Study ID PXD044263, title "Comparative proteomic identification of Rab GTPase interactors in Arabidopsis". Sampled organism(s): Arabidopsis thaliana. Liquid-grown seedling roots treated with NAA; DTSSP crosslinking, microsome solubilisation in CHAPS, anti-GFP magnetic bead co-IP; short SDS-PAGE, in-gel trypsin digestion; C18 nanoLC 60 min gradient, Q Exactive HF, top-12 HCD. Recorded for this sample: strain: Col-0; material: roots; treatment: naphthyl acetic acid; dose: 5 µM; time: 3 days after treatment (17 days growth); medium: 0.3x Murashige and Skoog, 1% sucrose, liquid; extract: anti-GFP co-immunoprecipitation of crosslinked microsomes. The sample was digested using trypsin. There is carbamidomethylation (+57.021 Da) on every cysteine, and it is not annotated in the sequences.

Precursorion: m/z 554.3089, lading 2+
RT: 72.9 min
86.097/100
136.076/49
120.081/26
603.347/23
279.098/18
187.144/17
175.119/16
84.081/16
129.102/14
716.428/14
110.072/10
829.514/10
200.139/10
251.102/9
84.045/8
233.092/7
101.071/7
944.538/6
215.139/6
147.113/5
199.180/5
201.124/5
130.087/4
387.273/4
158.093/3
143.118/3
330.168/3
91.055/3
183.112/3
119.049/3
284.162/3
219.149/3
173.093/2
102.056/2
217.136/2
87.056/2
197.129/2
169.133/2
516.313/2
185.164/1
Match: YDLLSELVR
ID confidence: probable, 90%
Molecular formula: C50H82N12O16
Theoretical neutral mass: 1106.5972 Da
Mass error: +5.5 ppm
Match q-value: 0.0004
Residues the ladder does not order: L7-V8
Peaks accounted for:
86.097/100 "imm(L/I)"
136.076/49 "imm(Y)"
120.081/26 "?"
603.347/23 "y5"
279.098/18 "b2"
187.144/17 "?"
175.119/16 "y1"
84.081/16 "?"
129.102/14 "?"
716.428/14 "y6"
110.072/10 "?"
829.514/10 "y7"
200.139/10 "?"
251.102/9 "a2"
84.045/8 "imm(E-H2O)"
233.092/7 "?"
101.071/7 "?"
944.538/6 "y8"
215.139/6 "?"
147.113/5 "?"
199.180/5 "?"
201.124/5 "internal-LS"
130.087/4 "?"
387.273/4 "y3"
158.093/3 "y1-NH3"
143.118/3 "?"
330.168/3 "internal-LSE"
91.055/3 "?"
183.112/3 "internal-LS-H2O"
119.049/3 "?"
284.162/3 "?"
219.149/3 "?"
173.093/2 "?"
102.056/2 "imm(E)"
217.136/2 "?"
87.056/2 "?"
197.129/2 "?"
169.133/2 "?"
516.313/2 "y4"
185.164/1 "?"